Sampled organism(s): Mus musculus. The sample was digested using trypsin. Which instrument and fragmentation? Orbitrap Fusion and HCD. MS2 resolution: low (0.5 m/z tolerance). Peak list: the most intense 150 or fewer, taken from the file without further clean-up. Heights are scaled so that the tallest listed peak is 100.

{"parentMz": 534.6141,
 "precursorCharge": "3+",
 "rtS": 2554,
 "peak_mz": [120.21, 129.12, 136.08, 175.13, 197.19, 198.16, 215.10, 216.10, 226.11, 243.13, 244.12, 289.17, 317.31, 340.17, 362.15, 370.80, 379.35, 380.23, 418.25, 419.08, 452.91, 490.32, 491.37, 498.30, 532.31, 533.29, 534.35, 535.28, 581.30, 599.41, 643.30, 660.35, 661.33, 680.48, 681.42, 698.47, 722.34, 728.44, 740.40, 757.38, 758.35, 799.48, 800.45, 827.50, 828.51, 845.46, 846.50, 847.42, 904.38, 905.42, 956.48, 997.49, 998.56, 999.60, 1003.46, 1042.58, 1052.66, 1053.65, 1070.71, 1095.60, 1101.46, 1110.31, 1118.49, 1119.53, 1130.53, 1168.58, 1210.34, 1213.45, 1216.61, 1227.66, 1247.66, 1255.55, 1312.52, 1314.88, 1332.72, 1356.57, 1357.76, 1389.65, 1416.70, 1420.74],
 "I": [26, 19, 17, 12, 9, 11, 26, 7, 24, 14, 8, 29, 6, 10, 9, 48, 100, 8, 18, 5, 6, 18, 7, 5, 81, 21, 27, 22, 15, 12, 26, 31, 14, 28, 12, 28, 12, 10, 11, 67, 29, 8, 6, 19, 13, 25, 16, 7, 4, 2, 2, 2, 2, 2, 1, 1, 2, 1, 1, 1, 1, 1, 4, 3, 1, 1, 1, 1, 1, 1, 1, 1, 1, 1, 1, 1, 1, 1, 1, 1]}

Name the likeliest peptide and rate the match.
ELLKDVFPQNEGGR
Conf.: 99%
Lower-ranked matches: none

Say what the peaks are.
175.13 y1, 289.17 y3, 418.25 y4, 532.31 y5, 660.35 y6, 757.38 y7, 379.35 y7^2, 904.38 y8, 452.91 y8^2, 1118.49 y10, 243.13 b2, 599.41 b5, 698.47 b6, 845.46 b7, 643.30 y6-NH3, 740.40 y7-NH3, 226.11 b2-NH3, 581.30 b5-H2O, 827.50 b7-H2O, 215.10 a2 or y2-NH3, 680.48 b6-H2O or y12^2, 120.21 Imm-F, 419.08 y4 13C, 533.29 y5 13C, 661.33 y6 13C, 758.35 y7 13C, 828.51 b7-H2O 13C, 846.50 b7 13C, 905.42 y8 13C, 1119.53 y10 13C

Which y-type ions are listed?
y1, y3, y4, y5, y6, y7, y8 and y10.